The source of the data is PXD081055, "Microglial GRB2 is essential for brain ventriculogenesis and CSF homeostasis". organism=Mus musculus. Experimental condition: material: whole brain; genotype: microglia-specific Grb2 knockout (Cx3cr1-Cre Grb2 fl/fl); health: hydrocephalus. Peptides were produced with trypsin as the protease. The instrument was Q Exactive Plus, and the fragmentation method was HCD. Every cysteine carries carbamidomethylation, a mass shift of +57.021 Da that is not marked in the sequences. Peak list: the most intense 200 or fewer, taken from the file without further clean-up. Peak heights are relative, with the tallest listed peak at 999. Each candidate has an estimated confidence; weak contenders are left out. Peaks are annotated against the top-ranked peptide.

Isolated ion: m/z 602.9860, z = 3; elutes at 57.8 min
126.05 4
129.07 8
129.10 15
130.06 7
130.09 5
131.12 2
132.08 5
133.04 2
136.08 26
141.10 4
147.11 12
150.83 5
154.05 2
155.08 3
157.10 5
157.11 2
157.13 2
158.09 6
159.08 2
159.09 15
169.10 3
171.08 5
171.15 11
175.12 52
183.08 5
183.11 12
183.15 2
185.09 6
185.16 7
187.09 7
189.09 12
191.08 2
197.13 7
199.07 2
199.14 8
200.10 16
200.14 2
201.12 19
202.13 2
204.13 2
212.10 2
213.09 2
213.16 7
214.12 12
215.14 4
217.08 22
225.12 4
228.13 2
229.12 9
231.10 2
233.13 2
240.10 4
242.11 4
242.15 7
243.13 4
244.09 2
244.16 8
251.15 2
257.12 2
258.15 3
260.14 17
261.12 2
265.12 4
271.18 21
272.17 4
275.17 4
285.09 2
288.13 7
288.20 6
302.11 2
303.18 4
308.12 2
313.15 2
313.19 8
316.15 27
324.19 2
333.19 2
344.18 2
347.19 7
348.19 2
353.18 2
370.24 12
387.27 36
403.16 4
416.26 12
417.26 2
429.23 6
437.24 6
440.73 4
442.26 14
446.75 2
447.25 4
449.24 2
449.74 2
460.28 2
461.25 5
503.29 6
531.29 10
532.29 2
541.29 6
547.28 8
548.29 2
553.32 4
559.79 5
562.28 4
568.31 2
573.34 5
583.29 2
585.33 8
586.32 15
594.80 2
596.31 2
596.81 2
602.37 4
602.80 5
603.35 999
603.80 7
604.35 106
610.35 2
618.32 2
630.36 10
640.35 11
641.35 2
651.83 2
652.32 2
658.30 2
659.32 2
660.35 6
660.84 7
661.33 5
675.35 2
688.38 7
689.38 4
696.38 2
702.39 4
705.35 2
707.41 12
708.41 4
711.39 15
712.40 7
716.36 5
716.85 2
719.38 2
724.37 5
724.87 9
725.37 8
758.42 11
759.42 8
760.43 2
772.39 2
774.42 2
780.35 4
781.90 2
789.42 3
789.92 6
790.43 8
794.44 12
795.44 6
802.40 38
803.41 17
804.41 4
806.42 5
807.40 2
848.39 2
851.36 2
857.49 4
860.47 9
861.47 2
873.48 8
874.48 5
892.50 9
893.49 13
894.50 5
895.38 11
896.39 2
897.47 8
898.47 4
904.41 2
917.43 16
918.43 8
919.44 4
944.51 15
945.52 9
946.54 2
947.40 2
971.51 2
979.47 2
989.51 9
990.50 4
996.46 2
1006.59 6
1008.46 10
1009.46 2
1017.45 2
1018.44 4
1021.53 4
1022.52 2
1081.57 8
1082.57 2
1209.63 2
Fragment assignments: y1-H2O = 157.11; y1-NH3 = 158.09; y1 = 175.12; a2 = 201.12; a2 13C = 202.13; b2 = 229.12; y2-NH3 = 271.18; y2 = 288.20; b3-H2O = 324.19; y3 = 416.26; y3 13C = 417.26; y4 = 531.29; y4 13C = 532.29; y9^2 = 541.29; y10-H2O^2 = 596.31; y10-H2O^2 13C = 596.81; y5 = 630.36; y11-H2O^2 = 660.35; y11-NH3^2 = 660.84; y12-H2O^2 = 724.37; y12-NH3^2 = 724.87; y12-NH3^2 13C = 725.37; y6 = 758.42; y6 13C = 759.42; y6 13C2 = 760.43; y13^2 = 789.92; y13^2 13C = 790.43; y7 = 857.49; y8 = 944.51; y8 13C = 945.52; y8 13C2 = 946.54; y9 = 1081.57; y9 13C = 1082.57; y10 = 1209.63
Match: EVLQQQHSVQVDQLR (0.99)
Molecular formula: C76H127N25O26 | Theoretical neutral mass: 1805.9384 Da | Mass error: -1.2 ppm | Intensity explained: 12% | Backbone bonds with an ion: 11 of 14 | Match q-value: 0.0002 | Protein: NF-kappa-B essential modulator (Ikbkg, O88522) | Measured neutral mass: 1805.936 Da